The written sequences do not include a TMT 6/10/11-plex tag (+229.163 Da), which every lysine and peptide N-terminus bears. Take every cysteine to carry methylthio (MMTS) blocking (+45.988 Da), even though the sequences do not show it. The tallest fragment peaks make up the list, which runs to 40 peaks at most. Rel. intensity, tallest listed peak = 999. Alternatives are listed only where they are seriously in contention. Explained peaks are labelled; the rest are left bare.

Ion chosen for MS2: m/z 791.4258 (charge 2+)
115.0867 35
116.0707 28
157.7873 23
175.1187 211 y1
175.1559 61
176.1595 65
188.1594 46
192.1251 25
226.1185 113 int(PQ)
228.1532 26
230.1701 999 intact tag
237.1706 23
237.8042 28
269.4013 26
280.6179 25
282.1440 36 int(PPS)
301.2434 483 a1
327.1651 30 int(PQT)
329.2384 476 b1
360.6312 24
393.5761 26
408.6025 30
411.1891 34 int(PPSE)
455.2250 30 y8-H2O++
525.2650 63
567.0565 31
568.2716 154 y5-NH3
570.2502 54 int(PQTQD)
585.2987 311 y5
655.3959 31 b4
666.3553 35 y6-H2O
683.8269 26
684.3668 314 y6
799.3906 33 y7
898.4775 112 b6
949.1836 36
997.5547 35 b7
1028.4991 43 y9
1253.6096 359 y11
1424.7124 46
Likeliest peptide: VPQTQDVPPSER
Assignment confidence: 0.99
Other possibilities: none
Modified residues: only the fixed ones; Molecular formula: C65[13C]4H113N18[15N]O23; Bond coverage: 7 of 11; Observed mass: 1580.837 Da; Residues whose order the peaks leave open: P2-Q3, P8-E11

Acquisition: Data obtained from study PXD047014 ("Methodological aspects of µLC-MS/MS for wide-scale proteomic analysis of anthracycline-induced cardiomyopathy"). The sample analysed here came from Oryctolagus cuniculus. The digesting enzyme was trypsin. The measurements used Q Exactive as the mass spectrometer and HCD for fragmentation.